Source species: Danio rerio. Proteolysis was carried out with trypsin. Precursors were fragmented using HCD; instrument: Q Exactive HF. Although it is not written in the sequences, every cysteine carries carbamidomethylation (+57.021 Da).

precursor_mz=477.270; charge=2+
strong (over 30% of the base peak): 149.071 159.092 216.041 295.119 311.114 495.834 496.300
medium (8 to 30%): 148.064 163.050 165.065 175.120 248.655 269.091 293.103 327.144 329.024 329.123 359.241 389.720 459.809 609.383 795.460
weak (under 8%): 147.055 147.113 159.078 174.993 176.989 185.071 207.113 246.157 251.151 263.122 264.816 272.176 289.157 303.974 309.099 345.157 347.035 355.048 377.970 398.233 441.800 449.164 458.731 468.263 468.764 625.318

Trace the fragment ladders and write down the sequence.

The neutral mass of the precursor (m/z 477.270, 2+) is 952.525 Da.

y ladder as read from the C-terminus, with water plus a proton (19.018) as the base:
y1 175.120: +156.102 = R
y2 246.157: +71.037 = A
y3 359.241: +113.084 = L/I
y4 496.300: +137.059 = H
y5 609.383: +113.083 = L/I
y6 795.460: +186.077 = W
End of the y ladder to MH+: 158.07 = tentatively A + S, or G + T, order unknown

b ladder, starting at 1.007 for a proton, read from the N-terminus:
b2 159.078: +158.071 = tentatively A + S, or G + T, order unknown
b3 345.157: +186.079 = W

That gives [158.071]WLHLAR; these steps do not settle the rest. L is written for L/I.

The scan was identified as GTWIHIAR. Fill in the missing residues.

- GT: calculated 158.069, observed 158.071
The peptide's calculated mass is 952.524 Da.

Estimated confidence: 99%
Fragment assignments: [(496.300, "y4"), (159.092, "imm. W"), (609.383, "y5"), (327.144, "b3-H2O"), (248.655, "y4^2"), (795.460, "y6"), (359.241, "y3"), (389.720, "y6-NH3^2"), (175.120, "y1"), (159.078, "b2"), (398.233, "y6^2"), (468.764, "precursor-NH3^2"), (246.157, "y2"), (468.263, "precursor-H2O^2"), (345.157, "b3")]